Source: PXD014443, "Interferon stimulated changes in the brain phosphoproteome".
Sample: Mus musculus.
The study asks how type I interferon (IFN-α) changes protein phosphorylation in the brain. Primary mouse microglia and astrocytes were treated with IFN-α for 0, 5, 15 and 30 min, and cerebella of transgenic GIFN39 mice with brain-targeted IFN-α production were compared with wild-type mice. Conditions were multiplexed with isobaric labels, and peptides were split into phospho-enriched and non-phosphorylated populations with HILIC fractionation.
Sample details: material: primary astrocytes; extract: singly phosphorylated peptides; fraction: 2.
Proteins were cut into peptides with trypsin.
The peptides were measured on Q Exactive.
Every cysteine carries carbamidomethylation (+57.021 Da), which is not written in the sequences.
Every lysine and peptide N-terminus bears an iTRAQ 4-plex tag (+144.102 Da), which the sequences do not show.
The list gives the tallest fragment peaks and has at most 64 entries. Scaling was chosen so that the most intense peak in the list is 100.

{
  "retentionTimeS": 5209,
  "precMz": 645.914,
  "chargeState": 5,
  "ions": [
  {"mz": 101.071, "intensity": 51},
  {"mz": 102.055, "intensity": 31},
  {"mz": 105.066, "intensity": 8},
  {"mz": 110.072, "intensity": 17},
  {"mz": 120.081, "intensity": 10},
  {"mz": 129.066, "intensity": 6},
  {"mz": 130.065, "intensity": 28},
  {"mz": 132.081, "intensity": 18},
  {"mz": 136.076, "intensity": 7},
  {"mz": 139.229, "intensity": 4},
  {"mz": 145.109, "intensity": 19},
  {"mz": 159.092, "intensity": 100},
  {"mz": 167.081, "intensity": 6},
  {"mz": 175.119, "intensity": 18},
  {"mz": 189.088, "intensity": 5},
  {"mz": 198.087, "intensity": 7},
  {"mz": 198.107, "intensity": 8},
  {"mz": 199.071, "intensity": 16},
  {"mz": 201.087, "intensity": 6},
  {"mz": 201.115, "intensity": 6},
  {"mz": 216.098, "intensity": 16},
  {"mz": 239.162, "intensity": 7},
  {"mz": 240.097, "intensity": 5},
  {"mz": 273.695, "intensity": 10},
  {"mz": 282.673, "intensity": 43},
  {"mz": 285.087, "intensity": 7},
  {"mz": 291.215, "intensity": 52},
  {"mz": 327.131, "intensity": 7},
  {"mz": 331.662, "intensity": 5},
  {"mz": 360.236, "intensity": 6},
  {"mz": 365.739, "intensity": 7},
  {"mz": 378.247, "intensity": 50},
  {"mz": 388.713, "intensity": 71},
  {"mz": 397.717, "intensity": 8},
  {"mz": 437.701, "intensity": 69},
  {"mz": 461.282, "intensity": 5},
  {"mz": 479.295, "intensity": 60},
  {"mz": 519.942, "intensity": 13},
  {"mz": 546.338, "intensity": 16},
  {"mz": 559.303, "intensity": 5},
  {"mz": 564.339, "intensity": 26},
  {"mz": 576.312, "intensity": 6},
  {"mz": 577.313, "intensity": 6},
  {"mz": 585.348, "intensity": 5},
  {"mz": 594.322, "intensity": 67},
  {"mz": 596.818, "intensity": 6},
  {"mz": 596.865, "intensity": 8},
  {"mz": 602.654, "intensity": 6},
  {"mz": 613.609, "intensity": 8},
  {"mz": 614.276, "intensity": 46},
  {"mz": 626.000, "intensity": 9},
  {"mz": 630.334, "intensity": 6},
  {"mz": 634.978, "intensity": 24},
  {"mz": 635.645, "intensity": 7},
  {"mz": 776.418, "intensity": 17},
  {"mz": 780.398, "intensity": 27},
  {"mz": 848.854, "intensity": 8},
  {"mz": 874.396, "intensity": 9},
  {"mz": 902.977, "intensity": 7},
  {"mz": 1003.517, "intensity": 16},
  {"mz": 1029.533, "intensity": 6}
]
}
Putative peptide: RPPS(+79.97)PDPNTKVSEEAESQQWDTSK [probable, 90%]
Modified residues: phosphorylation on S4 | Intensity explained: 70% | Backbone bonds with an ion: 9 of 23 | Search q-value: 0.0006
Peak labels: 101.071 Imm-Q; 102.055 Imm-E; 145.109 tag ion; 159.092 Imm-W; 189.088 internal TS; 198.087 internal NT-H2O; 201.087 internal EA; 216.098 internal NT; 282.673 b4-H3PO4^2; 291.215 y1; 327.131 internal DPN; 331.662 b4^2; 360.236 y2-H2O; 378.247 y2; 388.713 b6-H3PO4^2; 437.701 b6^2; 461.282 y3-H2O; 479.295 y3; 519.942 b11^3; 564.339 b4-H3PO4; 576.312 y4-H2O; 585.348 internal PNTK; 594.322 y4; 634.978 b14^3; 776.418 b6-H3PO4; 780.398 y5; 874.396 b6; 902.977 b14-H3PO4^2